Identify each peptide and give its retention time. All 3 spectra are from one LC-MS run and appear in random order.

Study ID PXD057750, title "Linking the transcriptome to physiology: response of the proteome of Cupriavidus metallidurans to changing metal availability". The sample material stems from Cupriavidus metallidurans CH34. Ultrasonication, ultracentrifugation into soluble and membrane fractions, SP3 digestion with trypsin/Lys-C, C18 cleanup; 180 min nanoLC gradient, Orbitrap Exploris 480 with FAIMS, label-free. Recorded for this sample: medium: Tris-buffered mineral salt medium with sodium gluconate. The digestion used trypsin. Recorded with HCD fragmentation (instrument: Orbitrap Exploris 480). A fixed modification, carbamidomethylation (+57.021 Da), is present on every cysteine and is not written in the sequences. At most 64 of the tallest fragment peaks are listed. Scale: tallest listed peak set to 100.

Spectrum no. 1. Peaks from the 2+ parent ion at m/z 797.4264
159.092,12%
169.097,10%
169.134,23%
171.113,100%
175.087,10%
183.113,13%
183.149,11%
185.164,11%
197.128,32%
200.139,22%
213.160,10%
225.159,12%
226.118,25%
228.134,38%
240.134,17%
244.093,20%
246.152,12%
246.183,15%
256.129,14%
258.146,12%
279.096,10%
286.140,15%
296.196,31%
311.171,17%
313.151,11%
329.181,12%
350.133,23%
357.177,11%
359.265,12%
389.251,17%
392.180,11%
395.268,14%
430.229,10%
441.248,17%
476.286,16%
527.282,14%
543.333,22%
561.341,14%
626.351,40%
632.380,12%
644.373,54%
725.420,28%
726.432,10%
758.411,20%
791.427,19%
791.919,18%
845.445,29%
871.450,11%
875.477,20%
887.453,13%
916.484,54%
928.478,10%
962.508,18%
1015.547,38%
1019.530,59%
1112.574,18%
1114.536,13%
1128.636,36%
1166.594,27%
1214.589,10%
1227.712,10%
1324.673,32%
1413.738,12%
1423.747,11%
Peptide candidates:
  VAVGTFGSGWAW(ox)LVK - high, 90%
What each peak is:
159.092,12% "W immonium"
169.097,10% "unassigned"
169.134,23% "unassigned"
171.113,100% "b2"
175.087,10% "unassigned"
183.113,13% "unassigned"
183.149,11% "unassigned"
185.164,11% "unassigned"
197.128,32% "unassigned"
200.139,22% "unassigned"
213.160,10% "unassigned"
225.159,12% "unassigned"
226.118,25% "unassigned"
228.134,38% "internal AVG"
240.134,17% "internal VGT-H2O"
244.093,20% "unassigned"
246.152,12% "unassigned"
246.183,15% "y2"
256.129,14% "unassigned"
258.146,12% "internal VGT"
279.096,10% "unassigned"
286.140,15% "unassigned"
296.196,31% "unassigned"
311.171,17% "unassigned"
313.151,11% "unassigned"
329.181,12% "internal AVGT"
350.133,23% "unassigned"
357.177,11% "unassigned"
359.265,12% "y3"
389.251,17% "unassigned"
392.180,11% "unassigned"
395.268,14% "unassigned"
430.229,10% "unassigned"
441.248,17% "unassigned"
476.286,16% "unassigned"
527.282,14% "unassigned"
543.333,22% "y4-H2O"
561.341,14% "y4"
626.351,40% "unassigned"
632.380,12% "y5"
644.373,54% "unassigned"
725.420,28% "unassigned"
726.432,10% "unassigned"
758.411,20% "unassigned"
791.427,19% "unassigned"
791.919,18% "unassigned"
845.445,29% "unassigned"
871.450,11% "unassigned"
875.477,20% "y7"
887.453,13% "unassigned"
916.484,54% "unassigned"
928.478,10% "unassigned"
962.508,18% "y8"
1015.547,38% "unassigned"
1019.530,59% "y9"
1112.574,18% "unassigned"
1114.536,13% "unassigned"
1128.636,36% "unassigned"
1166.594,27% "y10"
1214.589,10% "unassigned"
1227.712,10% "unassigned"
1324.673,32% "y12"
1413.738,12% "unassigned"
1423.747,11% "y13"
Recorded at 132.0 min

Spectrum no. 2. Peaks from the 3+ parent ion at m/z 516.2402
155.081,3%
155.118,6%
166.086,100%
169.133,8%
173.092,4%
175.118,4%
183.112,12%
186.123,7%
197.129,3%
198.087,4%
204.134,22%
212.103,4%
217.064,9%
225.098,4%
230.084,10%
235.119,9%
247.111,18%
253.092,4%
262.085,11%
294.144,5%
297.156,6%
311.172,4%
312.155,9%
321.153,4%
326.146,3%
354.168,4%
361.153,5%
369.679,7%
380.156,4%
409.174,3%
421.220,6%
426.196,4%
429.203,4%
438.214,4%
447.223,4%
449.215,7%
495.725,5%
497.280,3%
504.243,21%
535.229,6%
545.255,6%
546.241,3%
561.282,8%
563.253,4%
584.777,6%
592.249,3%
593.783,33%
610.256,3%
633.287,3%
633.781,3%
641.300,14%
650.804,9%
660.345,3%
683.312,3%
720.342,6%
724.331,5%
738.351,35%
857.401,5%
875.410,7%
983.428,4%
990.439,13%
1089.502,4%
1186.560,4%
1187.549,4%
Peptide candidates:
  VM(ox)NPVDHPHGGGEGK - very high, 99%
What each peak is:
155.081,3% "unassigned"
155.118,6% "unassigned"
166.086,100% "unassigned"
169.133,8% "internal PV-CO"
173.092,4% "unassigned"
175.118,4% "unassigned"
183.112,12% "b2-CH4SO"
186.123,7% "y2-H2O"
197.129,3% "internal PV"
198.087,4% "unassigned"
204.134,22% "y2"
212.103,4% "internal NP"
217.064,9% "unassigned"
225.098,4% "internal DH-CO"
230.084,10% "unassigned"
235.119,9% "internal HP"
247.111,18% "b2"
253.092,4% "internal DH"
262.085,11% "internal M(ox)N"
294.144,5% "unassigned"
297.156,6% "b3-CH4SO"
311.172,4% "internal NPV"
312.155,9% "internal PVD"
321.153,4% "y7^2"
326.146,3% "unassigned"
354.168,4% "unassigned"
361.153,5% "b3"
369.679,7% "y8^2"
380.156,4% "unassigned"
409.174,3% "unassigned"
421.220,6% "unassigned"
426.196,4% "internal NPVD"
429.203,4% "y5-H2O"
438.214,4% "y9^2"
447.223,4% "y5"
449.215,7% "internal PVDH"
495.725,5% "y10^2"
497.280,3% "unassigned"
504.243,21% "y6"
535.229,6% "internal PHGGGE"
545.255,6% "y11^2"
546.241,3% "unassigned"
561.282,8% "unassigned"
563.253,4% "unassigned"
584.777,6% "y12-H2O^2"
592.249,3% "unassigned"
593.783,33% "y12^2"
610.256,3% "unassigned"
633.287,3% "unassigned"
633.781,3% "unassigned"
641.300,14% "y7"
650.804,9% "y13^2"
660.345,3% "unassigned"
683.312,3% "unassigned"
720.342,6% "y8-H2O"
724.331,5% "y14^2"
738.351,35% "y8"
857.401,5% "y9-H2O"
875.410,7% "y9"
983.428,4% "unassigned"
990.439,13% "y10"
1089.502,4% "y11"
1186.560,4% "y12"
1187.549,4% "unassigned"
Recorded at 23.9 min

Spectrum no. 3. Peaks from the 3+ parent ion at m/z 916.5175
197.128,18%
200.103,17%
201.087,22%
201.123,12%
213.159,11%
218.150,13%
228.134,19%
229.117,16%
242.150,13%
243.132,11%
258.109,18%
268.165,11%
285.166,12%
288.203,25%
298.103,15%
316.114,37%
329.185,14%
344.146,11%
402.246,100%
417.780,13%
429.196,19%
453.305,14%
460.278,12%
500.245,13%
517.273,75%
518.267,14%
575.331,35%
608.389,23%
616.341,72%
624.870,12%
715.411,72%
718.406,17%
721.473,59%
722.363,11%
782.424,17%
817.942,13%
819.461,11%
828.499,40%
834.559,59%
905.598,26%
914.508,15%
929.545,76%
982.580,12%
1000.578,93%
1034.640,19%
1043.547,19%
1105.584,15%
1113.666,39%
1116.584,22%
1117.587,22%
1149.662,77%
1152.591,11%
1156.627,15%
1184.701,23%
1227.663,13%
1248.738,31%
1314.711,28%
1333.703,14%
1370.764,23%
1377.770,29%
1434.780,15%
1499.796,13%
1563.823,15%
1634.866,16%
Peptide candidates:
  AGRPLLIIAEDVEGEALATLVVN(deam)NIR - high, 90%
  AGRPLLIIAEDVEGEALATLVVNN(deam)IR - very low, 10%
What each peak is (top candidate):
197.128,18% "unassigned"
200.103,17% "unassigned"
201.087,22% "internal AE"
201.123,12% "internal VE-CO"
213.159,11% "internal LV"
218.150,13% "unassigned"
228.134,19% "internal NI"
229.117,16% "internal VE"
242.150,13% "unassigned"
243.132,11% "unassigned"
258.109,18% "internal GEA"
268.165,11% "unassigned"
285.166,12% "b3"
288.203,25% "y2"
298.103,15% "internal AED-H2O"
316.114,37% "internal AED"
329.185,14% "unassigned"
344.146,11% "internal EDV"
402.246,100% "y3"
417.780,13% "b8^2"
429.196,19% "internal IAED"
453.305,14% "b9^2"
460.278,12% "unassigned"
500.245,13% "y4-NH3"
517.273,75% "y4"
518.267,14% "unassigned"
575.331,35% "b11^2"
608.389,23% "b6"
616.341,72% "y5"
624.870,12% "b12^2"
715.411,72% "y6"
718.406,17% "unassigned"
721.473,59% "b7"
722.363,11% "unassigned"
782.424,17% "b15^2"
817.942,13% "b16^2"
819.461,11% "unassigned"
828.499,40% "y7"
834.559,59% "b8"
905.598,26% "b9"
914.508,15% "unassigned"
929.545,76% "y8"
982.580,12% "y9-H2O"
1000.578,93% "y9"
1034.640,19% "b10"
1043.547,19% "unassigned"
1105.584,15% "unassigned"
1113.666,39% "y10"
1116.584,22% "unassigned"
1117.587,22% "unassigned"
1149.662,77% "b11"
1152.591,11% "unassigned"
1156.627,15% "unassigned"
1184.701,23% "y11"
1227.663,13% "unassigned"
1248.738,31% "b12"
1314.711,28% "unassigned"
1333.703,14% "unassigned"
1370.764,23% "y13"
1377.770,29% "b13"
1434.780,15% "b14"
1499.796,13% "y14"
1563.823,15% "b15"
1634.866,16% "b16"
Recorded at 169.4 min